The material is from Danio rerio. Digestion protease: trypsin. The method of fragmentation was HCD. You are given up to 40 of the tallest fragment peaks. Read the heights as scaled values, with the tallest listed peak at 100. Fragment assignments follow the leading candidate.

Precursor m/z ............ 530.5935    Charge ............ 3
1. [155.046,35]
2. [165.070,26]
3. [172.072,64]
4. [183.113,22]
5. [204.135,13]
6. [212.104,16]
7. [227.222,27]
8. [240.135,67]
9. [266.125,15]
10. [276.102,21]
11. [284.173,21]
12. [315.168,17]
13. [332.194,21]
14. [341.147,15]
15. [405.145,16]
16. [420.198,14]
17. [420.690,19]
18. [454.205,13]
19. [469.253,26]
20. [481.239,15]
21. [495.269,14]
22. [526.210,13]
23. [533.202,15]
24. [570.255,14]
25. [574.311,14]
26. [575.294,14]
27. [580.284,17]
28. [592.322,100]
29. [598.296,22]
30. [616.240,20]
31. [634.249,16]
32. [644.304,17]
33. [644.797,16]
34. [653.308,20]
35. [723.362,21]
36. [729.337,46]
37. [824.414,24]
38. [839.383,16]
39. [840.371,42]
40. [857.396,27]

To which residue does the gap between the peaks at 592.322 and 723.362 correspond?
The observed gap, 131.040, agrees with the residue mass of methionine (M), 131.040.

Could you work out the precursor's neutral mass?
Multiplying (m/z − 1.00728) by 3 gives a neutral mass of 1588.759 Da.

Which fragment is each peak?
- 592.322: y5
- 172.072: b2
- 155.046: b2-NH3
- 824.414: y7
- 284.173: y2
- 723.362: y6
- 653.308: y11^2+
- 644.304: y11-H2O^2+
- 644.797: b12-H2O^2+
- 481.239: y8^2+
- 495.269: y4
- 575.294: y5-NH3
- 454.205: internal-TNHT

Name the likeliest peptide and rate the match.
{"GNIETNHTMPPNHK": 0.90}

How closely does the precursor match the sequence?
The m/z calculates to 530.5878, so the error is +10.7 ppm.

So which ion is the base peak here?
m/z 592.322, ion y5, the last 5 residues (PPNHK), charge 1+.